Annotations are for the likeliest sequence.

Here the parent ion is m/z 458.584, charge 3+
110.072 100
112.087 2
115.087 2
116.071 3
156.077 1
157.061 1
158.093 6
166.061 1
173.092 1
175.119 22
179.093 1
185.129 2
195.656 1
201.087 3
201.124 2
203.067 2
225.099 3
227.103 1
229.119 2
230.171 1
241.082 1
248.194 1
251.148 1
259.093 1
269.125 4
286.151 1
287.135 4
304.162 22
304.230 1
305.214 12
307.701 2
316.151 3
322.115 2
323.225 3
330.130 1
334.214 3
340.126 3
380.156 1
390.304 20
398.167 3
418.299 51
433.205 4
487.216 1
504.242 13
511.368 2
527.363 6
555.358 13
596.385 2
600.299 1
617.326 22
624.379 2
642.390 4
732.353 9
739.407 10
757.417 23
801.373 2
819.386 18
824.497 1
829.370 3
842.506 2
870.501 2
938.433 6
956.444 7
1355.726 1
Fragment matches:
| m/z | ion |
|---|---|
| 175.119 | y1 |
| 304.162 | y2 |
| 433.205 | y3 |
| 504.242 | y4 |
| 617.326 | y5 |
| 732.353 | y6 |
| 819.386 | y7 |
| 956.444 | y8 |
| 418.299 | b1 |
| 555.358 | b2 |
| 642.390 | b3 |
| 757.417 | b4 |
| 870.501 | b5 |
| 158.093 | y1-NH3 |
| 286.151 | y2-H2O |
| 287.135 | y2-NH3 |
| 487.216 | y4-NH3 |
| 600.299 | y5-NH3 |
| 801.373 | y7-H2O |
| 938.433 | y8-H2O |
| 624.379 | b3-H2O |
| 739.407 | b4-H2O |
| 390.304 | a1 |
| 527.363 | a2 |
| 842.506 | a5 |
| 173.092 | internal AE-CO |
| 185.129 | internal LA |
| 201.087 | internal AE |
| 201.124 | internal DL-CO |
| 203.067 | internal SD |
| 225.099 | internal HS |
| 229.119 | internal DL |
| 241.082 | internal EE-H2O |
| 259.093 | internal EE |
| 316.151 | internal SDL |
| 322.115 | internal HSD-H2O |
| 330.130 | internal AEE |
| 340.126 | internal HSD |
| 110.072 | immonium H |
| 112.087 | immonium R-NH3 |
| 305.214 | intact tag |
Putative IDs:
#1 (tmtpro)-IHSDLAEER (confidence 99%)
PTMs: a TMTpro tag on the N-terminus | Elemental formula: C52[13C]7H97N15[15N]2O20 | Monoisotopic mass: 1372.7271 Da | Explained intensity: 91% | Cleavages seen: 8 of 8 | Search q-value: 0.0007 | From protein: Desmoglein-2 (DSG2, Q14126) | Protein positions: 73-81 | Neutral mass: 1372.730 Da | Order taken from the database: none

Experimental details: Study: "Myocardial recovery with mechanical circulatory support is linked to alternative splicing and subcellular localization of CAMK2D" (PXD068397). Sample: Homo sapiens. Digestion: trypsin. Spectra from Q Exactive HF-X. Fragments with a clear isotope pattern were recalculated as singly charged ions.